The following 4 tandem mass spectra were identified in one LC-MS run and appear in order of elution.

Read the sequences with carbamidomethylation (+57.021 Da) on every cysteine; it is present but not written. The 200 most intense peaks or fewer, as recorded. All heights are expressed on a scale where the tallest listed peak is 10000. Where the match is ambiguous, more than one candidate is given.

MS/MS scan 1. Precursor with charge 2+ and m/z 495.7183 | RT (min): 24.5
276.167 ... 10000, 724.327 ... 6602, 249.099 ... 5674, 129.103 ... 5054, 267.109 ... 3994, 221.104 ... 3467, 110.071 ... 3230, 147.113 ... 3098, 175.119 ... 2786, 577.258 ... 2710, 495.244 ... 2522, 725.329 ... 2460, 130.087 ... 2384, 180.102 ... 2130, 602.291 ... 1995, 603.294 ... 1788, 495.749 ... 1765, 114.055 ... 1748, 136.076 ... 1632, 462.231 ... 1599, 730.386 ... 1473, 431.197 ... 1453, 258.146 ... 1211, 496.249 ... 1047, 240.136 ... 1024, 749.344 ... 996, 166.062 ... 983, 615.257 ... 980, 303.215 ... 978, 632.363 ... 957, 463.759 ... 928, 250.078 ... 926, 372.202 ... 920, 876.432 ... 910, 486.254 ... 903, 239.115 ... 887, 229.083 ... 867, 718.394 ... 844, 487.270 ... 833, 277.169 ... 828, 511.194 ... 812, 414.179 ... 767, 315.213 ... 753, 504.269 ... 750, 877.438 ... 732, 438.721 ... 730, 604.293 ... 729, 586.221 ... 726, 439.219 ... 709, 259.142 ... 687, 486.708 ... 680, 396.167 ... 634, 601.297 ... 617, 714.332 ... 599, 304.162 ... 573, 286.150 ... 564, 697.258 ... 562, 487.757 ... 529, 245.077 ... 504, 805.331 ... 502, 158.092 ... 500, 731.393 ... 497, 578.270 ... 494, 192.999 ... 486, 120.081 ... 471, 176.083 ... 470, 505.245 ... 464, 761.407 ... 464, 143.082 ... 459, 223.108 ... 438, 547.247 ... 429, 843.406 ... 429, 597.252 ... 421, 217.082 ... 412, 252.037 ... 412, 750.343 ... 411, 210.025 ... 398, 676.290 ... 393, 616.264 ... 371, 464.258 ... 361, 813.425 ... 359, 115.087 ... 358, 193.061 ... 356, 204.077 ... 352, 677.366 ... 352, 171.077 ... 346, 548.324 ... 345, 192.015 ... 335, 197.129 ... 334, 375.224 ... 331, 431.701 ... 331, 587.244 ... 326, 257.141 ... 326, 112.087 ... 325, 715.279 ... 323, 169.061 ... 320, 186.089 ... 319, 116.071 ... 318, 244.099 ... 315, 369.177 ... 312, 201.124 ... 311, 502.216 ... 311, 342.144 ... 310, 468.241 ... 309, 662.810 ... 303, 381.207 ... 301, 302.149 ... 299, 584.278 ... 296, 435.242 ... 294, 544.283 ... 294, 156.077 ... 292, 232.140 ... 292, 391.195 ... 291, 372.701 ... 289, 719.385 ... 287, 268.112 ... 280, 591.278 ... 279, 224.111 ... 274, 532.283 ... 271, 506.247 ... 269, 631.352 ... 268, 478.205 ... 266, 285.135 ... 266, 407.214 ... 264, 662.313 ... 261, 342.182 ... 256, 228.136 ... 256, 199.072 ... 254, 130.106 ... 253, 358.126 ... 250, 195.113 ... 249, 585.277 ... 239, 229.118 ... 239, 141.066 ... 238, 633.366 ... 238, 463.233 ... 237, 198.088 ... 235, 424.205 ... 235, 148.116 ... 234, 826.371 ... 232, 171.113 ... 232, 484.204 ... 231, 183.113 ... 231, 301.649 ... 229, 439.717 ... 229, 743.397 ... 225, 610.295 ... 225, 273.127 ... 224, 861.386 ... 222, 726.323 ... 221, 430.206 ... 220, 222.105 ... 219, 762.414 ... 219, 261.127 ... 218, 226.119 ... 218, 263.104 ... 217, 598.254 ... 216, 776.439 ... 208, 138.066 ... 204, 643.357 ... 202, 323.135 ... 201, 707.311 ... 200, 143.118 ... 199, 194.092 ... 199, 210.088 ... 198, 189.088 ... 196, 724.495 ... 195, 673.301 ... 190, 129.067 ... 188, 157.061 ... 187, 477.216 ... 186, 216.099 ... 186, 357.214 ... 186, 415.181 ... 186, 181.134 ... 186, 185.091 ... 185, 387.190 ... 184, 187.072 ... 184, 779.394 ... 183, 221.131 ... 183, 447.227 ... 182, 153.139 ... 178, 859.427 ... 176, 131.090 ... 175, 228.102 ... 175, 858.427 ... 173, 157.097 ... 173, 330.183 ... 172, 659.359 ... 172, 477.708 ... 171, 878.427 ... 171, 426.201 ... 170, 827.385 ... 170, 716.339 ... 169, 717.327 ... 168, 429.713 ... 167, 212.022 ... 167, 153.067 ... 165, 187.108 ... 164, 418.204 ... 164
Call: EHFDADTR
Estimated confidence: 0.99
Matched intensity: 37%
Taxon: Bombyx mori
What each peak is:
y1	175.119
y2	276.167
y3	391.195
y4	462.231
y5	577.258
y6	724.327
y7	861.386
y7++	431.197
b2	267.109
b3	414.179
y1-NH3	158.092
y2-NH3	259.142
y4-NH3++	223.108
b2-H2O	249.099
b3-H2O	396.167
b4-H2O	511.194
b6-H2O	697.258
a2	239.115
prec-H2O++	486.708
internal DA	187.072
internal DT-CO	189.088
internal DT-H2O	199.072
internal DT	217.082
internal HF-CO	257.141
internal FD	263.104
internal HF	285.135
imm(H)	110.071
imm(R-NH3)	112.087
imm(F)	120.081
b2 iso1	268.112
y2 iso1	277.169
b3 iso1	415.181
y7++ iso1	431.701
y4 iso1	463.233
y6 iso1	725.329

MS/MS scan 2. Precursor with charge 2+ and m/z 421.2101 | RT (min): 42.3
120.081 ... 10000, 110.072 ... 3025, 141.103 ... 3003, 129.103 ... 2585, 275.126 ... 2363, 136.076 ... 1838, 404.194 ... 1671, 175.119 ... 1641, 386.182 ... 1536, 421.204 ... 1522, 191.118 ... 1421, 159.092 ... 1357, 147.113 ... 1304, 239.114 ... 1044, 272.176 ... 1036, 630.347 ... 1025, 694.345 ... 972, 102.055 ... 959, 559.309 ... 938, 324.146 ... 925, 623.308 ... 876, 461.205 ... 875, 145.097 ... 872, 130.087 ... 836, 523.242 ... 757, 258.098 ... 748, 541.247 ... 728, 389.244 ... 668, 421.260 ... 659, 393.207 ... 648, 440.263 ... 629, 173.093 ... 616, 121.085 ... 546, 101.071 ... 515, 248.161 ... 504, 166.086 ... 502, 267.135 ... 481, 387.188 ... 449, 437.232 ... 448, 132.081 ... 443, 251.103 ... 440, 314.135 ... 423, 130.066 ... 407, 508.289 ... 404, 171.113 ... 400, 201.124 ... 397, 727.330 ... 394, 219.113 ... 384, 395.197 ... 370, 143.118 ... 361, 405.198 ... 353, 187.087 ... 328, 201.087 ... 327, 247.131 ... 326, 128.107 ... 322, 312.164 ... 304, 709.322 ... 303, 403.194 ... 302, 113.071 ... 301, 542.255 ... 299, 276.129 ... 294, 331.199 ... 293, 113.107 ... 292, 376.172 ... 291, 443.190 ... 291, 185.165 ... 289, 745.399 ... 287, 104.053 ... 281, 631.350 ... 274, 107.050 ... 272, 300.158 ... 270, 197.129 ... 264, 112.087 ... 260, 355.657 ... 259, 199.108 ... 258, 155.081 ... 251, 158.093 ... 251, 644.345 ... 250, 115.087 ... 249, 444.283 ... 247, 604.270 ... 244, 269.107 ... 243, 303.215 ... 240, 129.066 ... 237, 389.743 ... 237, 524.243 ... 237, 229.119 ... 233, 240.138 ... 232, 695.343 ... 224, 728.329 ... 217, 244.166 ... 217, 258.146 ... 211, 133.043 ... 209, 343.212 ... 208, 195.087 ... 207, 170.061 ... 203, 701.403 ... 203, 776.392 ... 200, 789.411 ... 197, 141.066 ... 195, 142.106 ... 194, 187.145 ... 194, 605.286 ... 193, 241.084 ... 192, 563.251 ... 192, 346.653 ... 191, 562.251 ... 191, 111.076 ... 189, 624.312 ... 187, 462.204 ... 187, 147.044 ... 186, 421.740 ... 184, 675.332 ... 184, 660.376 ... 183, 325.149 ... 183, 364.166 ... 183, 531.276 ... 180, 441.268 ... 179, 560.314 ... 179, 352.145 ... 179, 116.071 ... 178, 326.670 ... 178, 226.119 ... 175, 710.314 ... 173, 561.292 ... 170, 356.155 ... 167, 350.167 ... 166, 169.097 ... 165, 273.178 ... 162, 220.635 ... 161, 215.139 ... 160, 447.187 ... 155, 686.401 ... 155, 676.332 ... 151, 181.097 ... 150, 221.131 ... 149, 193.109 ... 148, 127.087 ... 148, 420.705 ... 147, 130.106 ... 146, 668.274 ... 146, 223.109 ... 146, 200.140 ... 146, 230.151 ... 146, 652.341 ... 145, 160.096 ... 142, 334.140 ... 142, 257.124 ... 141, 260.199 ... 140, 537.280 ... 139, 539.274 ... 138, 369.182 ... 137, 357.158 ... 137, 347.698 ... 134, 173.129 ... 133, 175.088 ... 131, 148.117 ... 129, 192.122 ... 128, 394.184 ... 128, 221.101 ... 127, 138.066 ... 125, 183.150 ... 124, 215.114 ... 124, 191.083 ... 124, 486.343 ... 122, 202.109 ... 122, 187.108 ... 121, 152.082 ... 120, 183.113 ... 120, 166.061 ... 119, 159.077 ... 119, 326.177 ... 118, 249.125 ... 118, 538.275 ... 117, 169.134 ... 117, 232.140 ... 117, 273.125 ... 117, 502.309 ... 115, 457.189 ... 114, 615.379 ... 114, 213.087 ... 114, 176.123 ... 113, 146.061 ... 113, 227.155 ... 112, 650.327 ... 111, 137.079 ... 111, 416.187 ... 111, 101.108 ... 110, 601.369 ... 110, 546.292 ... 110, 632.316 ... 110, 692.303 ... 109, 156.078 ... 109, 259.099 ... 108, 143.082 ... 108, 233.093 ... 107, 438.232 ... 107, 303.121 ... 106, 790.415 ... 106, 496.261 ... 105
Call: FADLM(ox)TK
Estimated confidence: 0.99
Matched intensity: 29%
What each peak is:
y1	147.113
y2	248.161
y3	395.197
y5	623.308
y6	694.345
b2	219.113
b3	334.140
y1-H2O	129.103
y1-NH3	130.087
y2-H2O	230.151
y3-CH4SO	331.199
y4-CH4SO	444.283
y5-CH4SO	559.309
y6-CH4SO	630.347
a2	191.118
internal ADL	300.158
imm(K)	101.108
imm(M)	104.053
imm(F)	120.081
imm(F) iso1	121.085
y1-H2O iso1	130.106
y1 iso1	148.117
a2 iso1	192.122
y5-CH4SO iso1	560.314
y5 iso1	624.312
y6-CH4SO iso1	631.350
y6 iso1	695.343

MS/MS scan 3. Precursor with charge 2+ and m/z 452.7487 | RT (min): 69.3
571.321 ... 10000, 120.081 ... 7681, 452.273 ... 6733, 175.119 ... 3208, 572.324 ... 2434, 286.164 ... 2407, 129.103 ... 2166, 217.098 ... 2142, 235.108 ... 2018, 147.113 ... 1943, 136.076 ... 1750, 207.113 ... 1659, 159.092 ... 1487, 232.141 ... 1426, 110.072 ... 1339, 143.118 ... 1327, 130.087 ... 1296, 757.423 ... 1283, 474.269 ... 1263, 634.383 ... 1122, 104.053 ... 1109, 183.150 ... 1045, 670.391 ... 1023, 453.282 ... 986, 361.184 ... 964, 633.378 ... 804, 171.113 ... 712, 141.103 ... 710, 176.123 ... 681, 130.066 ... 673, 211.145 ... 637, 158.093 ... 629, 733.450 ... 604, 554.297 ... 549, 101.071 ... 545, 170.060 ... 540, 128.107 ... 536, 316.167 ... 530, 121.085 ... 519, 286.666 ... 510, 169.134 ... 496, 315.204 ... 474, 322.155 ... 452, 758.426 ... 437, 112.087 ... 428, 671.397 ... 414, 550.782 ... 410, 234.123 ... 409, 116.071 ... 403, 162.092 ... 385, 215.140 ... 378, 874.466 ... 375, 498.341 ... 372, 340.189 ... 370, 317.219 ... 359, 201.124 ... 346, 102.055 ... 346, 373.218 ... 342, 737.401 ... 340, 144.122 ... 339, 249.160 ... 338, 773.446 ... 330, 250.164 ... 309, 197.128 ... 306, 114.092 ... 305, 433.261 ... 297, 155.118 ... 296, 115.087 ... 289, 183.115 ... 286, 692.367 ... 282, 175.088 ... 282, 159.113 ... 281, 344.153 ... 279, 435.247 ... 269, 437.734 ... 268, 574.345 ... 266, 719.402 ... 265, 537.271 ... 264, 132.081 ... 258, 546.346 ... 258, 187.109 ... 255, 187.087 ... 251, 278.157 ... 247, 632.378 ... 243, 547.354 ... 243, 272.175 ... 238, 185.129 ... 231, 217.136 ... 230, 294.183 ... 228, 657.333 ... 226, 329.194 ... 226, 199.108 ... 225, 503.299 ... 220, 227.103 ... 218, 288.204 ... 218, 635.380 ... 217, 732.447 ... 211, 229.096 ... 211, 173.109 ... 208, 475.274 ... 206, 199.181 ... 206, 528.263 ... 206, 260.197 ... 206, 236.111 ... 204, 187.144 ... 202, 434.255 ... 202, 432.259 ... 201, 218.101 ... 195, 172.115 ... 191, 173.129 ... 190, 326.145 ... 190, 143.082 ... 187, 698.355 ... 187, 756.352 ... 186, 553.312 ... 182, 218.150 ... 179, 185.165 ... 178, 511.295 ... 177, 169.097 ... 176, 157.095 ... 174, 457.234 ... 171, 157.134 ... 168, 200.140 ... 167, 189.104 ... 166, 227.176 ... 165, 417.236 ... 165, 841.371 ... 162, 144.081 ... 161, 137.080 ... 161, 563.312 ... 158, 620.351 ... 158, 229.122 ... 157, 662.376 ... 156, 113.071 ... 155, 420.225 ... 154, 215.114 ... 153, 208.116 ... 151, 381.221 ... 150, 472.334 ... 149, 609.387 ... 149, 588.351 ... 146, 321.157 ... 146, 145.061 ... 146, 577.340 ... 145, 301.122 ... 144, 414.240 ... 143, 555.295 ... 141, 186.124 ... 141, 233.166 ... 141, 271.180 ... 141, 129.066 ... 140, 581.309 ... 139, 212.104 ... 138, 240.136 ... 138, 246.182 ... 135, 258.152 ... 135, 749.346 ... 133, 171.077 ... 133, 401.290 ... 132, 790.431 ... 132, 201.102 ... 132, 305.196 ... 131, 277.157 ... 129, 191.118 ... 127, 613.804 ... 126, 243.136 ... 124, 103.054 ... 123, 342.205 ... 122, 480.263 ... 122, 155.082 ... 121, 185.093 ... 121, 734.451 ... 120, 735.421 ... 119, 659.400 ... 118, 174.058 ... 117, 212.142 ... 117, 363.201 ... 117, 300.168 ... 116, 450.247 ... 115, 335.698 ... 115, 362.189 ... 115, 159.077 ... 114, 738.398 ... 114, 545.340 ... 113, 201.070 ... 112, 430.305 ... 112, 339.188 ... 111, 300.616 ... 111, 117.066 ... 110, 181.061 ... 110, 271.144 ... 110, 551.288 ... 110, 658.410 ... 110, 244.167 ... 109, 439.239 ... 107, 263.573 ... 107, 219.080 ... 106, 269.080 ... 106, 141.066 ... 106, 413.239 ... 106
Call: FSVPLEGR
Estimated confidence: 0.99
Matched intensity: 47%
What each peak is:
y1	175.119
y2	232.141
y3	361.184
y4	474.269
y5	571.321
y5++	286.164
y6	670.391
y6++	335.698
y7	757.423
b2	235.108
y1-NH3	158.093
y2-NH3	215.114
y4-NH3++	229.122
y5-H2O	553.312
y5-NH3	554.297
y5-H2O++	277.157
b2-H2O	217.098
b3-H2O	316.167
a2	207.113
internal SV-CO	159.113
internal SV-H2O	169.097
internal VP-CO	169.134
internal PL-CO	183.150
internal SV	187.109
internal VP	197.128
internal PL	211.145
internal LE-CO	215.140
internal LE	243.136
internal PLE	340.189
imm(E)	102.055
imm(R-NH3)	112.087
imm(F)	120.081
imm(F) iso1	121.085
y1 iso1	176.123
a2 iso1	208.116
b2-H2O iso1	218.101
b2 iso1	236.111
y5++ iso1	286.666
y3 iso1	362.189
y4 iso1	475.274
y5 iso1	572.324
y6 iso1	671.397
y7 iso1	758.426

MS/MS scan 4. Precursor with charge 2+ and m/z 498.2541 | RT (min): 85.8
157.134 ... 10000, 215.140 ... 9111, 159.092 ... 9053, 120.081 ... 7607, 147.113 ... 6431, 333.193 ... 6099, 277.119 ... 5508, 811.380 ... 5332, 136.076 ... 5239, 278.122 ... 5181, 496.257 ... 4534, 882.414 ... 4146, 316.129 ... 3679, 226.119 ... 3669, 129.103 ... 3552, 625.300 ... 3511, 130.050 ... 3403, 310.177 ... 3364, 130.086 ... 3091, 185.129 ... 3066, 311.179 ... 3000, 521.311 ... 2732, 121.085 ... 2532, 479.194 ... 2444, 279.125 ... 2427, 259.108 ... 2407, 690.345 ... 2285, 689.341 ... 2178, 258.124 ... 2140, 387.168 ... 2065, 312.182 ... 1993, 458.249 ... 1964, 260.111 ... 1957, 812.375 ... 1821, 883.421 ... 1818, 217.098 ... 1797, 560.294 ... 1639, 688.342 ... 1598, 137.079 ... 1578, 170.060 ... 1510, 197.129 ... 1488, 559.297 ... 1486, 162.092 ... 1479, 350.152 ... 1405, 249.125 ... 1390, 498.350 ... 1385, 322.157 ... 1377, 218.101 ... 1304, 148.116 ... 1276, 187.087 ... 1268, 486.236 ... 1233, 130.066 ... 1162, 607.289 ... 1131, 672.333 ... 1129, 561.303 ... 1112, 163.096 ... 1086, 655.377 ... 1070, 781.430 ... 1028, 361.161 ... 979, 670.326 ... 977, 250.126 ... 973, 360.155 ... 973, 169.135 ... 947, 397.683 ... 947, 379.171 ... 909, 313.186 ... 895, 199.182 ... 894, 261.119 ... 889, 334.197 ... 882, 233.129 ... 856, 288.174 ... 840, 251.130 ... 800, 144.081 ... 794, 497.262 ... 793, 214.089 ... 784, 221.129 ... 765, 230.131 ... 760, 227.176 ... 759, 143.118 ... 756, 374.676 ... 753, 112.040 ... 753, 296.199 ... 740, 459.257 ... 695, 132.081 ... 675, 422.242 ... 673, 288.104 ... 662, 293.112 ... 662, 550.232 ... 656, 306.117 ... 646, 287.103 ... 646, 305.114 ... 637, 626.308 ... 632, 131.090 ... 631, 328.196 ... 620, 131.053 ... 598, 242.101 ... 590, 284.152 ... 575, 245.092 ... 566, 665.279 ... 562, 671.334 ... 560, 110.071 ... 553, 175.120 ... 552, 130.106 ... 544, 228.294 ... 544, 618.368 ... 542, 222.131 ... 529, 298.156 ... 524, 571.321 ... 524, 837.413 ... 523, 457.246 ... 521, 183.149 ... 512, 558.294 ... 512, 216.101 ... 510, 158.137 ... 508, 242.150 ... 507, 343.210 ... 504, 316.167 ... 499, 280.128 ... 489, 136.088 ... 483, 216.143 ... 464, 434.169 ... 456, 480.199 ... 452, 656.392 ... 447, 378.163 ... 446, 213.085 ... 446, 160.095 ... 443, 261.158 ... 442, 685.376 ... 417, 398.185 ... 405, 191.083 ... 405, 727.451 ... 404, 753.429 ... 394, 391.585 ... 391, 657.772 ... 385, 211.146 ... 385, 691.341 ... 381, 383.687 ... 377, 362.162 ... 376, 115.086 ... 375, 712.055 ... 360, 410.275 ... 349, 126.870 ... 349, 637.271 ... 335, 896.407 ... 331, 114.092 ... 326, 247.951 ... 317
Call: LAWEYWK
Estimated confidence: 0.99
Matched intensity: 37%
Taxon: Bombyx mori
What each peak is:
y1	147.113
y2	333.193
y3	496.257
y4	625.300
y5	811.380
y6	882.414
b2	185.129
y1-H2O	129.103
y1-NH3	130.086
y2-NH3	316.167
y4-H2O	607.289
y5-NH3++	397.683
a2	157.134
a3	343.210
internal AWE	387.168
internal WEY	479.194
internal AWEY	550.232
imm(Y)	136.076
imm(W)	159.092
y1-NH3 iso1	131.090
imm(Y) iso1	137.079
y1 iso1	148.116
a2 iso1	158.137
imm(W) iso1	160.095
y2 iso1	334.197
y5-NH3++ iso1	398.185
internal WEY iso1	480.199
y3 iso1	497.262
y4 iso1	626.308
y6 iso1	883.421

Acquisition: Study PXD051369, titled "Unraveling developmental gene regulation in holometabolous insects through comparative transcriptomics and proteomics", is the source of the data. Organism of origin: Bombyx mori. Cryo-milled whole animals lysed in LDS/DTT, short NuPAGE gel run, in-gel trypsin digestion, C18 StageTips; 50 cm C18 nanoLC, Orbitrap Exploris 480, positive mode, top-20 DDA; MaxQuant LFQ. Sample details: material: whole animal; time: pupa, day 3 post-pupation; stage: pupa. The digest was prepared with trypsin. These are HCD spectra acquired on Orbitrap Exploris 480.